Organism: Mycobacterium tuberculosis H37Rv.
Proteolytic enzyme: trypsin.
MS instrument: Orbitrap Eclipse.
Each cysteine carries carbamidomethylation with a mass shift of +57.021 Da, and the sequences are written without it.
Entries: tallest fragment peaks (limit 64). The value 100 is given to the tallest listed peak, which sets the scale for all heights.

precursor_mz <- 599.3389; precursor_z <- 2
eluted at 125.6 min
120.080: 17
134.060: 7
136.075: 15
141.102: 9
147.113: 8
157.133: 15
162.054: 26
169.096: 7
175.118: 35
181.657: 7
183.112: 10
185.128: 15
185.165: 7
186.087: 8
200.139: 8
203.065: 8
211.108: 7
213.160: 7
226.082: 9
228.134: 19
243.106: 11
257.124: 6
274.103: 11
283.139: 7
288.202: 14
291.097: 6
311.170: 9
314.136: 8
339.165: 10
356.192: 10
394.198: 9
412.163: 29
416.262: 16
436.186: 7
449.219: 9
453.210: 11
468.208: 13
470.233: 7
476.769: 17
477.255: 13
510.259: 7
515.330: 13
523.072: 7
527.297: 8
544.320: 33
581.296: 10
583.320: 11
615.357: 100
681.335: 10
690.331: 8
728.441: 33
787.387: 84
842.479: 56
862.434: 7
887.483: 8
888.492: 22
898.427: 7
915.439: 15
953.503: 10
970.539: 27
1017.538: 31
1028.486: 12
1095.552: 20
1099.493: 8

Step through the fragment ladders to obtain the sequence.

The uncharged mass of the precursor at m/z 599.3389 (2+) is 1196.663 Da.

y ions in order from the C-terminus, measured from water plus a proton (19.018):
y1 175.118: +156.100 = R
y2 288.202: +113.084 = L/I
y3 416.262: +128.060 = Q
y4 544.320: +128.058 = Q
y5 615.357: +71.037 = A
y6 728.441: +113.084 = L/I
y7 842.479: +114.038 = N
y8 970.539: +128.060 = Q
MH+ - last y ion: 227.13 = perhaps A + R, or L/I + N, or Q + V (order unknown)

The b series is read from the N-terminus and starts from a proton (1.007):
b2 228.134: +227.127 = perhaps A + R, or L/I + N, or Q + V (order unknown)
b3 356.192: +128.058 = Q
b4 470.233: +114.041 = N
b5 583.320: +113.087 = L/I

Result: <gap 227.127>QNLAQQLR, incomplete where a mass is shown. Any L could be I.

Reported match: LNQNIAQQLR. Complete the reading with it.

The gap of 227.127 is LN, calculated 227.127.
The peptide's calculated mass is 1196.663 Da.

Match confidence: 0.99
Peak labels: 157.13 [internal-IA-CO] | 175.12 [y1] | 185.13 [internal-IA] | 200.14 [a2] | 211.11 [b2-NH3] | 228.13 [b2] | 257.12 [internal-QQ] | 288.20 [y2] | 339.17 [b3-NH3] | 356.19 [b3] | 416.26 [y3] | 453.21 [b4-NH3] | 470.23 [b4] | 477.26 [y8-NH3^2+] | 527.30 [y4-NH3] | 544.32 [y4] | 583.32 [b5] | 615.36 [y5] | 728.44 [y6] | 842.48 [y7] | 953.50 [y8-NH3] | 970.54 [y8]